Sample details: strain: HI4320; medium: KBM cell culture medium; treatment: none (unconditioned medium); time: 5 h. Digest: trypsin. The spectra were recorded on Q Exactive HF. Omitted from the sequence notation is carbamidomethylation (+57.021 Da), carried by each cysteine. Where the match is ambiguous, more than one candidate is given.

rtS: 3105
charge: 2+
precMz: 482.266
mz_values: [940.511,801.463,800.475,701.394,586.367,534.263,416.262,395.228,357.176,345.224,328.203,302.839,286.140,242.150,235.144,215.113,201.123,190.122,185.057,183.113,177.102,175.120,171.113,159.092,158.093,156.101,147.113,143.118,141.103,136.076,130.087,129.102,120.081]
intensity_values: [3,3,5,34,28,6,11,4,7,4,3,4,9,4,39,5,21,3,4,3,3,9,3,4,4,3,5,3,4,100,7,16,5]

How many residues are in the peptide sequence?
Number of residues: 9.

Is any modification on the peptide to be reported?
No, nothing to report.

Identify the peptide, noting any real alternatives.
YVDGIALGR (secure, 99%)

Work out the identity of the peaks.
136.076 immonium Y; 143.118 int GI-CO; 158.093 y1-NH3; 171.113 int GI; 175.120 y1; 215.113 y2-NH3; 235.144 a2; 242.150 int GIA; 286.140 int DGI; 345.224 y3; 357.176 int DGIA; 416.262 y4; 586.367 y6; 701.394 y7

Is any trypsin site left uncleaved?
None present.